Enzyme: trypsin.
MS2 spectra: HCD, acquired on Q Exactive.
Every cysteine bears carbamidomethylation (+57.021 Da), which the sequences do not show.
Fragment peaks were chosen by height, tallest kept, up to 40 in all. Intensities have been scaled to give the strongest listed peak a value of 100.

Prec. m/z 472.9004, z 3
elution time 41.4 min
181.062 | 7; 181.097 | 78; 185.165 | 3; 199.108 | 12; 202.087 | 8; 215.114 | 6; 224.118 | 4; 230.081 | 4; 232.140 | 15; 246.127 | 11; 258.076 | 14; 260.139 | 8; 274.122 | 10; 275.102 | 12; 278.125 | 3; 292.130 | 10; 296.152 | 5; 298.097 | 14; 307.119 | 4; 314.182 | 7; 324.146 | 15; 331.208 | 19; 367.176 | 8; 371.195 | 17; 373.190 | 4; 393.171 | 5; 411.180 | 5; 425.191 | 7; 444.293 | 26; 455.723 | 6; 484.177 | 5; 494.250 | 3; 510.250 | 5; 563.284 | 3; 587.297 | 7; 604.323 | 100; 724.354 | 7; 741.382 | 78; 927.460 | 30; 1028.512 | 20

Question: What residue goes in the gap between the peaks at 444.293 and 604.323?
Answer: A difference of 160.030 is observed; it matches cysteine (C) with carbamidomethylation, residue mass 160.031.

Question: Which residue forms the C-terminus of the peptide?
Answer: Arginine (R)

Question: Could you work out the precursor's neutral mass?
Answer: By the relation M = (m/z − 1.00728) × 3, M is 1415.679 Da.

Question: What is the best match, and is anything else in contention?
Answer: {"YQPTWHCIVGR": "confident, 99%"}

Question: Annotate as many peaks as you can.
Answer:
604.32 → y5
181.10 → internal PT-H2O
741.38 → y6
927.46 → y7
444.29 → y4
1028.51 → y8
331.21 → y3
371.20 → y6++
232.14 → y2
324.15 → internal WH
298.10 → internal HC
199.11 → internal PT
275.10 → b2-NH3
246.13 → internal CI-CO
292.13 → b2
274.12 → internal CI
724.35 → y6-NH3
314.18 → y3-NH3
587.30 → y5-NH3
425.19 → internal TWH
455.72 → y7-NH3++
215.11 → y2-NH3
484.18 → internal WHC
510.25 → internal HCIV
296.15 → internal WH-CO
411.18 → internal HCI
373.19 → internal CIV
563.28 → y9++

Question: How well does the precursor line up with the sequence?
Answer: That is an error of +1.8 ppm, since the calculated m/z is 472.8996.

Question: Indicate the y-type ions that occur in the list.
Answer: y2, y3, y4, y5, y6, y7, y8 and y9.

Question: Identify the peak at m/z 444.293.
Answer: For m/z 444.293, the assignment is y4: the last 4 residues (IVGR), charge 1+.

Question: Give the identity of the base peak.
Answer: The ion observed at m/z 604.323 is y5. It represents the last 5 residues (CIVGR), charge 1+.